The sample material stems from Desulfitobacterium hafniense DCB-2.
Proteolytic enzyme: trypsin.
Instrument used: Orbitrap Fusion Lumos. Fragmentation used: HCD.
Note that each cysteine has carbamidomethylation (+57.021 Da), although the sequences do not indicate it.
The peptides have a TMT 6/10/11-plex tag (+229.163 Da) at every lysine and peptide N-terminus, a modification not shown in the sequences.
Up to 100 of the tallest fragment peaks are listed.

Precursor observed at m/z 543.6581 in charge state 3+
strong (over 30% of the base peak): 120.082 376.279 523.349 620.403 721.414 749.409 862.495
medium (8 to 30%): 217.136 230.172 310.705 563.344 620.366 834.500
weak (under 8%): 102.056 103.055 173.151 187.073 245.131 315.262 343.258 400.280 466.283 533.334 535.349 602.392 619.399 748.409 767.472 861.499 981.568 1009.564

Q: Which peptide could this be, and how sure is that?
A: LGYGELFPFK 99%

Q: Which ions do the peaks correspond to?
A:
b5	749.409
y3	620.403
imm(F)	120.082
y2	523.349
y1	376.279
b6	862.495
a5	721.414
y3^2+	310.705
b4	620.366
whole tag	230.172
a6	834.500
b3	563.344
internal FP-28	217.136
b1	343.258
b2	400.280
a3	535.349
y4	767.472
a7	981.568
a1	315.262
b7	1009.564
internal GE	187.073
internal FP	245.131
imm(E)	102.056
y3-18	602.392

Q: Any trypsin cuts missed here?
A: None were missed.

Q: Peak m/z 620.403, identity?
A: The peak at m/z 620.403 is assigned to y3, which represents the last 3 residues (PFK), charge 1+.

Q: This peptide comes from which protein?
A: Nitrate reductase (napA, B8G227), residues 544 to 553.